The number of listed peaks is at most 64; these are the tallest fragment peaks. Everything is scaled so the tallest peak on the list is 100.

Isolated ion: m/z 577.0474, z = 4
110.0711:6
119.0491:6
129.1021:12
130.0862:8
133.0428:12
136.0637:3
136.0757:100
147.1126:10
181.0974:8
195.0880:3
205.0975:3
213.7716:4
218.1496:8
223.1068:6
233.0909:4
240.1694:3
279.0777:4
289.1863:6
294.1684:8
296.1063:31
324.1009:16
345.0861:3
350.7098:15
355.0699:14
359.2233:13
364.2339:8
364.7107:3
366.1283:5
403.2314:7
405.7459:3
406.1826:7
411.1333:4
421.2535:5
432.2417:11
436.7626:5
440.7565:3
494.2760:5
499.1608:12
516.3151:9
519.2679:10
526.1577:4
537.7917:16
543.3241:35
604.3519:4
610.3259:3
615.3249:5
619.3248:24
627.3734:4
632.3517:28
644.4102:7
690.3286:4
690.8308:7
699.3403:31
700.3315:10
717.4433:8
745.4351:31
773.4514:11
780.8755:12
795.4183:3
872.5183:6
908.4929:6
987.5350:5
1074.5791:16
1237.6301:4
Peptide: LIHGPNLYC(cam)YSDVEKLNAAK (confidence 0.99)
Error: +1.4 ppm | Explained intensity: 72% | Bond coverage: 16 of 19 | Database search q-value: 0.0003 | From protein: Hemopexin (HPX, P02790) | Organism: Homo sapiens | Measured neutral mass: 2304.160 Da | Specificity: one end was not made by the enzyme | Order taken from the database: L1-H3, P5-N6
Peak identities: y1 (147.1126); y2 (218.1496); y3 (289.1863); y4 (403.2314); y5 (516.3151); y6 (644.4102); y7 (773.4514); y8 (872.5183); y8^2+ (436.7626); y9^2+ (494.2760); y10 (1074.5791); y10^2+ (537.7917); y11 (1237.6301); y11^2+ (619.3248); y12^2+ (699.3403); y13^2+ (780.8755); b3 (364.2339); b4 (421.2535); b6 (632.3517); b7 (745.4351); b8 (908.4929); y1-H2O (129.1021); y1-NH3 (130.0862); y12-H2O^2+ (690.3286); y12-NH3^2+ (690.8308); b6-NH3 (615.3249); b7-NH3^2+ (364.7107); a6 (604.3519); a7 (717.4433); int. HG (195.0880); int. YC(cam)-CO (296.1063); int. YC(cam) (324.1009); int. YSD (366.1283); int. HGPN (406.1826); int. C(cam)YS (411.1333); int. C(cam)YSD (526.1577); imm(H) (110.0711); imm(C(cam)) (133.0428); imm(Y) (136.0757)

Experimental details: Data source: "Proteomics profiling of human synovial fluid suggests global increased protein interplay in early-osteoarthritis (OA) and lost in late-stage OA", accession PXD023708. The biological material was derived from Homo sapiens. Proteolysis was carried out with trypsin. The spectra come from Q Exactive HF-X, and fragmentation was by HCD.